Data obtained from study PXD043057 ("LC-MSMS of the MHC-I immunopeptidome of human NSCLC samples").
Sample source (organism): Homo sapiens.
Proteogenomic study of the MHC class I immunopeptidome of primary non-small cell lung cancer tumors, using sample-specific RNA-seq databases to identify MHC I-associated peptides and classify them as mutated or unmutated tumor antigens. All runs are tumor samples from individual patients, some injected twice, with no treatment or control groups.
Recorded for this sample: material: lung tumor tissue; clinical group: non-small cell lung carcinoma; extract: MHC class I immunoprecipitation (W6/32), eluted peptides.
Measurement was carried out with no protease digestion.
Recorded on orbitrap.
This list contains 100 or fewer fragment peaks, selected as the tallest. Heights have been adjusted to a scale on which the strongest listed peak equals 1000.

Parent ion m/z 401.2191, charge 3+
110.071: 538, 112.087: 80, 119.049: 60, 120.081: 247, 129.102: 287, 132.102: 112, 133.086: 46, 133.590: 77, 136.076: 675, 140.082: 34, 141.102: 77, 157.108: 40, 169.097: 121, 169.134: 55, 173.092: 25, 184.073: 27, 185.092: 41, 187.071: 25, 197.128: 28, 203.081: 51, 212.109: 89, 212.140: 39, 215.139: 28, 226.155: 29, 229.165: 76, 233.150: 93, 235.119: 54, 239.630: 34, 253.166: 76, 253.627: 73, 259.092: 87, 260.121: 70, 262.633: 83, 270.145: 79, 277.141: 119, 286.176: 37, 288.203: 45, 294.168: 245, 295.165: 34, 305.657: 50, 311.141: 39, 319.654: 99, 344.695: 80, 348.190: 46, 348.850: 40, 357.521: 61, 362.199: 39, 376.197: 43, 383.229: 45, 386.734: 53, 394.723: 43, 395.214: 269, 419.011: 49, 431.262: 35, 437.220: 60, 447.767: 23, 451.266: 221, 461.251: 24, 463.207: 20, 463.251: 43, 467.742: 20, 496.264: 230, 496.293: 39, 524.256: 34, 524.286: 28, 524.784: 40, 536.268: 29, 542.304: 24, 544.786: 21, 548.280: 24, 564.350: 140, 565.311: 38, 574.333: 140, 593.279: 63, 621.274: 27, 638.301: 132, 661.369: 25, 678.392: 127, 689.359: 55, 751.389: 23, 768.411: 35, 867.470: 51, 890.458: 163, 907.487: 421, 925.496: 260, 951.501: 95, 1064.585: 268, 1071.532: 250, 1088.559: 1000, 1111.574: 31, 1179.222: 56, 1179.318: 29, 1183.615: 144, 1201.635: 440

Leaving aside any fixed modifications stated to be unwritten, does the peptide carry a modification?
None to report.

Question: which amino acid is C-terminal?
Leucine or isoleucine (L/I).

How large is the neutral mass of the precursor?
1200.635 Da, from (m/z − 1.00728) × 3.

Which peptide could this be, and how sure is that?
* HRETNLRYL (very high, 99%)

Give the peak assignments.
110.071 [imm H] | 112.087 [imm R-NH3] | 132.102 [y1] | 136.076 [imm Y] | 212.109 [b3 2+] | 253.627 [b4-H2O 2+] | 262.633 [b4 2+] | 277.141 [b2-NH3] | 294.168 [b2] | 295.165 [y2] | 311.141 [b5-NH3 2+] | 319.654 [b5 2+] | 376.197 [b6 2+] | 395.214 [prec-H2O 3+] | 451.266 [y3] | 496.264 [a4] | 524.256 [b4] | 524.286 [y8-NH3 2+] | 564.350 [y4] | 621.274 [b5-NH3] | 638.301 [b5] | 661.369 [y5-NH3] | 678.392 [y5] | 751.389 [b6] | 890.458 [b7-NH3] | 907.487 [b7] | 1064.585 [y8]

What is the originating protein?
AP-2 complex subunit alpha-1 (AP2A1, O95782), residues 340 to 348; number of other genes with the same peptide: 1.